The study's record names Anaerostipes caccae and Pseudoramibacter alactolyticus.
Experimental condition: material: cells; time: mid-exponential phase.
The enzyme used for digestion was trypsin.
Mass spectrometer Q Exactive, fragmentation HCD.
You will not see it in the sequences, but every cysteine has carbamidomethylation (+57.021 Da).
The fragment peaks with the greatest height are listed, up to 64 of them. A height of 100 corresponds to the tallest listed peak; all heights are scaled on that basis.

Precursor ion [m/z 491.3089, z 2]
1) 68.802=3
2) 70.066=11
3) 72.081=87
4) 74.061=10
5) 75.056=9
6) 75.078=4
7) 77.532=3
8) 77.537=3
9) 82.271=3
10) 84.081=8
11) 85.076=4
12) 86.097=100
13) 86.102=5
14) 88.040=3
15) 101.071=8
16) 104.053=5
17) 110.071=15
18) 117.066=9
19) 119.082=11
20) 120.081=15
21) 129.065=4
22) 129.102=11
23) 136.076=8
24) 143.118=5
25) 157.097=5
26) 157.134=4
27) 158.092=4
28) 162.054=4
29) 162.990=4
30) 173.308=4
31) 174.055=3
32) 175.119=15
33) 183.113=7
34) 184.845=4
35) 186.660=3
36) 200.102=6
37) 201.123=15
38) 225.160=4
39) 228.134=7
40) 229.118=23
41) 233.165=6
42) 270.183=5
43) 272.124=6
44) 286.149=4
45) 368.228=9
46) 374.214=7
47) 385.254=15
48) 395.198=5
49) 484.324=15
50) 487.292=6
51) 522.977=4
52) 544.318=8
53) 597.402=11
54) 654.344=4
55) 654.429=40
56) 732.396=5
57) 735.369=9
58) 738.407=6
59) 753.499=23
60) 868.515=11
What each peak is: y1 175.119, y3 385.254, y4 484.324, y5 597.402, y6 654.429, y7 753.499, y8 868.515, b2 229.118, y1-NH3 158.092, y3-NH3 368.228, a2 201.123, int. VG-CO 129.102, int. VG 157.097, int. VGL 270.183, int. DVG 272.124, imm(P) 70.066, imm(V) 72.081, imm(L/I) 86.097, imm(D) 88.040
Best hit: LDVGLVPIR, probability 99%
Formula: C45H80N12O12 | Explained intensity: 62% | Backbone bonds with an ion: 7 of 8 | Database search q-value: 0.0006 | Protein match: Adenine phosphoribosyltransferase (apt, E6MEH9) | Species: Pseudoramibacter alactolyticus | Neutral mass: 980.603 Da